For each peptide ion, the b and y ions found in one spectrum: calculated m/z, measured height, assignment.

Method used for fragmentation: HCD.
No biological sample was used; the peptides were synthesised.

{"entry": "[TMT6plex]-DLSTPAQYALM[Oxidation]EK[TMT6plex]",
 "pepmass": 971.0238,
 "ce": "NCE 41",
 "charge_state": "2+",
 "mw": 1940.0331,
 "peaks": [
  {"mz": 345.197, "intensity": 1.00, "annotation": "b1"},
  {"mz": 376.276, "intensity": 0.36, "annotation": "y1"},
  {"mz": 458.281, "intensity": 0.39, "annotation": "b2"},
  {"mz": 505.318, "intensity": 0.19, "annotation": "y2"},
  {"mz": 545.313, "intensity": 0.57, "annotation": "b3"},
  {"mz": 646.361, "intensity": 0.43, "annotation": "b4"},
  {"mz": 652.354, "intensity": 0.02, "annotation": "y3"},
  {"mz": 743.414, "intensity": 0.02, "annotation": "b5"},
  {"mz": 765.438, "intensity": 0.01, "annotation": "y4"},
  {"mz": 814.451, "intensity": 0.13, "annotation": "b6"},
  {"mz": 836.475, "intensity": 0.01, "annotation": "y5"},
  {"mz": 942.509, "intensity": 0.18, "annotation": "b7"},
  {"mz": 1105.573, "intensity": 0.07, "annotation": "b8"},
  {"mz": 1176.610, "intensity": 0.06, "annotation": "b9"},
  {"mz": 1289.694, "intensity": 0.02, "annotation": "b10"}
]}

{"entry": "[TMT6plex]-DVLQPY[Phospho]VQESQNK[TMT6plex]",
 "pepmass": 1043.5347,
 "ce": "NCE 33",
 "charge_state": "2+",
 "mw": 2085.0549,
 "peaks": [
  {"mz": 345.197, "intensity": 0.32, "annotation": "b1"},
  {"mz": 376.276, "intensity": 0.14, "annotation": "y1"},
  {"mz": 444.266, "intensity": 0.39, "annotation": "b2"},
  {"mz": 490.319, "intensity": 0.12, "annotation": "y2"},
  {"mz": 557.350, "intensity": 0.59, "annotation": "b3"},
  {"mz": 618.377, "intensity": 0.07, "annotation": "y3"},
  {"mz": 685.408, "intensity": 1.00, "annotation": "b4"},
  {"mz": 701.334, "intensity": 0.03, "annotation": "y9(2+)"},
  {"mz": 705.409, "intensity": 0.16, "annotation": "y4"},
  {"mz": 782.461, "intensity": 0.01, "annotation": "b5"},
  {"mz": 834.452, "intensity": 0.07, "annotation": "y5"},
  {"mz": 962.510, "intensity": 0.09, "annotation": "y6"},
  {"mz": 1025.491, "intensity": 0.03, "annotation": "b6"},
  {"mz": 1061.579, "intensity": 0.05, "annotation": "y7"},
  {"mz": 1124.559, "intensity": 0.02, "annotation": "b7"},
  {"mz": 1252.618, "intensity": 0.01, "annotation": "b8"},
  {"mz": 1381.660, "intensity": 0.02, "annotation": "b9"},
  {"mz": 1401.661, "intensity": 0.33, "annotation": "y9"},
  {"mz": 1642.804, "intensity": 0.03, "annotation": "y11"},
  {"mz": 1741.872, "intensity": 0.01, "annotation": "y12"}
]}

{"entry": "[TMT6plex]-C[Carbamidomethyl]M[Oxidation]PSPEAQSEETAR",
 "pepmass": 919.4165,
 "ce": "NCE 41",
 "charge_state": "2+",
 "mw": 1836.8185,
 "peaks": [
  {"mz": 175.119, "intensity": 0.46, "annotation": "y1"},
  {"mz": 246.156, "intensity": 0.11, "annotation": "y2"},
  {"mz": 347.204, "intensity": 0.27, "annotation": "y3"},
  {"mz": 390.201, "intensity": 1.00, "annotation": "b1"},
  {"mz": 446.212, "intensity": 0.03, "annotation": "y8(2+)"},
  {"mz": 476.246, "intensity": 0.23, "annotation": "y4"},
  {"mz": 537.236, "intensity": 0.12, "annotation": "b2"},
  {"mz": 559.260, "intensity": 0.07, "annotation": "y10(2+)"},
  {"mz": 605.289, "intensity": 0.07, "annotation": "y5"},
  {"mz": 692.321, "intensity": 0.10, "annotation": "y6"},
  {"mz": 721.321, "intensity": 0.15, "annotation": "b4"},
  {"mz": 820.380, "intensity": 0.07, "annotation": "y7"},
  {"mz": 891.417, "intensity": 0.40, "annotation": "y8"},
  {"mz": 1020.459, "intensity": 0.05, "annotation": "y9"},
  {"mz": 1117.512, "intensity": 0.32, "annotation": "y10"},
  {"mz": 1204.544, "intensity": 0.13, "annotation": "y11"},
  {"mz": 1301.597, "intensity": 0.51, "annotation": "y12"}
]}

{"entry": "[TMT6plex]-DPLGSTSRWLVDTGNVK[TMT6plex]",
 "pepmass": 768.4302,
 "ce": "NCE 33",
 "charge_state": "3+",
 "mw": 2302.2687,
 "peaks": [
  {"mz": 345.197, "intensity": 1.00, "annotation": "b1"},
  {"mz": 376.276, "intensity": 0.28, "annotation": "y1"},
  {"mz": 442.250, "intensity": 0.02, "annotation": "b2"},
  {"mz": 475.344, "intensity": 0.07, "annotation": "y2"},
  {"mz": 522.288, "intensity": 0.14, "annotation": "b8(2+)"},
  {"mz": 555.334, "intensity": 0.04, "annotation": "b3"},
  {"mz": 589.387, "intensity": 0.03, "annotation": "y3"},
  {"mz": 646.409, "intensity": 0.09, "annotation": "y4"},
  {"mz": 671.869, "intensity": 0.06, "annotation": "b10(2+)"},
  {"mz": 699.387, "intensity": 0.04, "annotation": "b5"},
  {"mz": 721.404, "intensity": 0.07, "annotation": "b11(2+)"},
  {"mz": 747.456, "intensity": 0.66, "annotation": "y5"},
  {"mz": 778.917, "intensity": 0.59, "annotation": "b12(2+)"},
  {"mz": 862.483, "intensity": 0.13, "annotation": "y6"},
  {"mz": 874.978, "intensity": 0.04, "annotation": "y14(2+)"},
  {"mz": 914.973, "intensity": 0.02, "annotation": "b15(2+)"},
  {"mz": 931.520, "intensity": 0.02, "annotation": "y15(2+)"},
  {"mz": 961.552, "intensity": 0.07, "annotation": "y7"},
  {"mz": 980.047, "intensity": 0.31, "annotation": "y16(2+)"}
]}

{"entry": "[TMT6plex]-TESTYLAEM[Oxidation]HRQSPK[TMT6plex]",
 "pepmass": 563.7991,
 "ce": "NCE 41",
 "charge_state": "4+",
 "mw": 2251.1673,
 "peaks": [
  {"mz": 237.168, "intensity": 0.05, "annotation": "y2(2+)"},
  {"mz": 280.684, "intensity": 0.06, "annotation": "y3(2+)"},
  {"mz": 331.218, "intensity": 0.09, "annotation": "b1"},
  {"mz": 376.276, "intensity": 0.29, "annotation": "y1"},
  {"mz": 422.764, "intensity": 0.11, "annotation": "y5(2+)"},
  {"mz": 460.260, "intensity": 0.35, "annotation": "b2"},
  {"mz": 473.328, "intensity": 0.33, "annotation": "y2"},
  {"mz": 481.264, "intensity": 0.05, "annotation": "y10(3+)"},
  {"mz": 491.293, "intensity": 0.22, "annotation": "y6(2+)"},
  {"mz": 547.292, "intensity": 0.38, "annotation": "b3"},
  {"mz": 560.361, "intensity": 0.15, "annotation": "y3"},
  {"mz": 564.811, "intensity": 0.11, "annotation": "y7(2+)"},
  {"mz": 629.332, "intensity": 0.13, "annotation": "y8(2+)"},
  {"mz": 648.340, "intensity": 1.00, "annotation": "b4"},
  {"mz": 664.851, "intensity": 0.26, "annotation": "y9(2+)"},
  {"mz": 688.419, "intensity": 0.09, "annotation": "y4"},
  {"mz": 721.393, "intensity": 0.16, "annotation": "y10(2+)"},
  {"mz": 811.404, "intensity": 0.52, "annotation": "b5"},
  {"mz": 924.488, "intensity": 0.12, "annotation": "b6"}
]}

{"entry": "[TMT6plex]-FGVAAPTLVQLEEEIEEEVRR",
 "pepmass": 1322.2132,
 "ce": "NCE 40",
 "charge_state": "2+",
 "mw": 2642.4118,
 "peaks": [
  {"mz": 175.119, "intensity": 0.36, "annotation": "y1"},
  {"mz": 331.220, "intensity": 0.02, "annotation": "y2"},
  {"mz": 377.239, "intensity": 0.26, "annotation": "b1"},
  {"mz": 430.288, "intensity": 0.06, "annotation": "y3"},
  {"mz": 434.260, "intensity": 0.57, "annotation": "b2"},
  {"mz": 533.328, "intensity": 0.80, "annotation": "b3"},
  {"mz": 559.331, "intensity": 0.04, "annotation": "y4"},
  {"mz": 604.366, "intensity": 1.00, "annotation": "b4"},
  {"mz": 675.403, "intensity": 0.57, "annotation": "b5"},
  {"mz": 688.374, "intensity": 0.04, "annotation": "y5"},
  {"mz": 772.456, "intensity": 0.03, "annotation": "b6"},
  {"mz": 873.503, "intensity": 0.12, "annotation": "b7"},
  {"mz": 930.500, "intensity": 0.02, "annotation": "y7"},
  {"mz": 986.587, "intensity": 0.09, "annotation": "b8"},
  {"mz": 1059.543, "intensity": 0.03, "annotation": "y8"},
  {"mz": 1085.656, "intensity": 0.08, "annotation": "b9"},
  {"mz": 1213.714, "intensity": 0.05, "annotation": "b10"},
  {"mz": 1326.798, "intensity": 0.02, "annotation": "b11"}
]}

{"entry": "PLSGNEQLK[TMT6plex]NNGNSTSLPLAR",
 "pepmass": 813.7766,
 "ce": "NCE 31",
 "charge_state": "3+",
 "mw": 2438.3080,
 "peaks": [
  {"mz": 175.119, "intensity": 0.19, "annotation": "y1"},
  {"mz": 211.144, "intensity": 0.19, "annotation": "b2"},
  {"mz": 298.176, "intensity": 0.12, "annotation": "b3"},
  {"mz": 456.293, "intensity": 0.19, "annotation": "y4"},
  {"mz": 598.283, "intensity": 0.06, "annotation": "b6"},
  {"mz": 598.845, "intensity": 0.12, "annotation": "b9(2+)"},
  {"mz": 655.867, "intensity": 0.06, "annotation": "b10(2+)"},
  {"mz": 656.409, "intensity": 0.12, "annotation": "y6"},
  {"mz": 726.342, "intensity": 0.06, "annotation": "b7"},
  {"mz": 798.421, "intensity": 0.12, "annotation": "b13(2+)"},
  {"mz": 800.952, "intensity": 0.31, "annotation": "y13(2+)"},
  {"mz": 844.489, "intensity": 0.19, "annotation": "y8"},
  {"mz": 857.494, "intensity": 0.19, "annotation": "y14(2+)"},
  {"mz": 921.523, "intensity": 0.25, "annotation": "y15(2+)"},
  {"mz": 958.532, "intensity": 0.12, "annotation": "y9"},
  {"mz": 986.045, "intensity": 0.12, "annotation": "y16(2+)"},
  {"mz": 1015.553, "intensity": 0.19, "annotation": "y10"},
  {"mz": 1043.066, "intensity": 0.12, "annotation": "y17(2+)"},
  {"mz": 1071.577, "intensity": 0.25, "annotation": "y18(2+)"},
  {"mz": 1115.093, "intensity": 1.00, "annotation": "y19(2+)"},
  {"mz": 1129.596, "intensity": 0.12, "annotation": "y11"},
  {"mz": 1171.635, "intensity": 0.12, "annotation": "y20(2+)"},
  {"mz": 1243.639, "intensity": 0.19, "annotation": "y12"}
]}

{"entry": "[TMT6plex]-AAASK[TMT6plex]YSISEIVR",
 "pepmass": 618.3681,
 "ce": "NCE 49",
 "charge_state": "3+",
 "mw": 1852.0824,
 "peaks": [
  {"mz": 175.119, "intensity": 1.00, "annotation": "y1"},
  {"mz": 274.187, "intensity": 0.11, "annotation": "y2"},
  {"mz": 301.207, "intensity": 0.44, "annotation": "b1"},
  {"mz": 372.244, "intensity": 0.34, "annotation": "b2"},
  {"mz": 387.271, "intensity": 0.27, "annotation": "y3"},
  {"mz": 443.282, "intensity": 0.26, "annotation": "b3"},
  {"mz": 444.289, "intensity": 0.44, "annotation": "b5(2+)"},
  {"mz": 516.314, "intensity": 0.06, "annotation": "y4"},
  {"mz": 525.821, "intensity": 0.20, "annotation": "b6(2+)"},
  {"mz": 530.314, "intensity": 0.15, "annotation": "b4"},
  {"mz": 569.337, "intensity": 0.40, "annotation": "b7(2+)"},
  {"mz": 603.346, "intensity": 0.08, "annotation": "y5"},
  {"mz": 625.879, "intensity": 0.12, "annotation": "b8(2+)"},
  {"mz": 669.395, "intensity": 0.16, "annotation": "b9(2+)"},
  {"mz": 716.430, "intensity": 0.06, "annotation": "y6"},
  {"mz": 733.916, "intensity": 0.08, "annotation": "b10(2+)"},
  {"mz": 741.430, "intensity": 0.02, "annotation": "y11(2+)"},
  {"mz": 803.462, "intensity": 0.09, "annotation": "y7"},
  {"mz": 966.525, "intensity": 0.08, "annotation": "y8"}
]}

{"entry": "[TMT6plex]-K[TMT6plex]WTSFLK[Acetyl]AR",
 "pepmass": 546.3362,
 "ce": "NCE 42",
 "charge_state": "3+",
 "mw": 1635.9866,
 "peaks": [
  {"mz": 175.119, "intensity": 1.00, "annotation": "y1"},
  {"mz": 246.156, "intensity": 0.15, "annotation": "y2"},
  {"mz": 294.218, "intensity": 0.48, "annotation": "b1(2+)"},
  {"mz": 387.257, "intensity": 0.22, "annotation": "b2(2+)"},
  {"mz": 416.262, "intensity": 0.17, "annotation": "y3"},
  {"mz": 437.781, "intensity": 0.28, "annotation": "b3(2+)"},
  {"mz": 481.297, "intensity": 0.48, "annotation": "b4(2+)"},
  {"mz": 529.346, "intensity": 0.17, "annotation": "y4"},
  {"mz": 554.831, "intensity": 0.68, "annotation": "b5(2+)"},
  {"mz": 587.428, "intensity": 0.09, "annotation": "b1"},
  {"mz": 611.373, "intensity": 0.35, "annotation": "b6(2+)"},
  {"mz": 676.414, "intensity": 0.13, "annotation": "y5"},
  {"mz": 696.426, "intensity": 0.13, "annotation": "b7(2+)"},
  {"mz": 731.945, "intensity": 0.10, "annotation": "b8(2+)"},
  {"mz": 763.446, "intensity": 0.26, "annotation": "y6"},
  {"mz": 773.507, "intensity": 0.02, "annotation": "b2"},
  {"mz": 864.494, "intensity": 0.22, "annotation": "y7"},
  {"mz": 874.555, "intensity": 0.01, "annotation": "b3"},
  {"mz": 961.587, "intensity": 0.02, "annotation": "b4"},
  {"mz": 1050.573, "intensity": 0.30, "annotation": "y8"},
  {"mz": 1108.656, "intensity": 0.05, "annotation": "b5"},
  {"mz": 1221.740, "intensity": 0.03, "annotation": "b6"}
]}

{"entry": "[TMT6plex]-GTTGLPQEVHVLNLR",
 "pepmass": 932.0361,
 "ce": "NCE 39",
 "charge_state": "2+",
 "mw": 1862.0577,
 "peaks": [
  {"mz": 175.119, "intensity": 0.33, "annotation": "y1"},
  {"mz": 287.192, "intensity": 0.23, "annotation": "b1"},
  {"mz": 288.203, "intensity": 0.10, "annotation": "y2"},
  {"mz": 388.239, "intensity": 0.24, "annotation": "b2"},
  {"mz": 402.246, "intensity": 0.13, "annotation": "y3"},
  {"mz": 489.287, "intensity": 0.21, "annotation": "b3"},
  {"mz": 515.330, "intensity": 0.16, "annotation": "y4"},
  {"mz": 546.308, "intensity": 0.83, "annotation": "b4"},
  {"mz": 614.398, "intensity": 0.15, "annotation": "y5"},
  {"mz": 625.341, "intensity": 0.43, "annotation": "b10(2+)"},
  {"mz": 659.393, "intensity": 1.00, "annotation": "b5"},
  {"mz": 674.875, "intensity": 0.17, "annotation": "b11(2+)"},
  {"mz": 731.417, "intensity": 0.05, "annotation": "b12(2+)"},
  {"mz": 751.457, "intensity": 0.23, "annotation": "y6"},
  {"mz": 788.438, "intensity": 0.09, "annotation": "b13(2+)"},
  {"mz": 788.944, "intensity": 0.04, "annotation": "y14(2+)"},
  {"mz": 850.526, "intensity": 0.25, "annotation": "y7"},
  {"mz": 884.504, "intensity": 0.13, "annotation": "b7"},
  {"mz": 979.568, "intensity": 0.06, "annotation": "y8"},
  {"mz": 1013.547, "intensity": 0.30, "annotation": "b8"},
  {"mz": 1112.615, "intensity": 0.35, "annotation": "b9"},
  {"mz": 1204.680, "intensity": 0.84, "annotation": "y10"},
  {"mz": 1317.764, "intensity": 0.09, "annotation": "y11"},
  {"mz": 1374.785, "intensity": 0.15, "annotation": "y12"},
  {"mz": 1475.833, "intensity": 0.09, "annotation": "y13"}
]}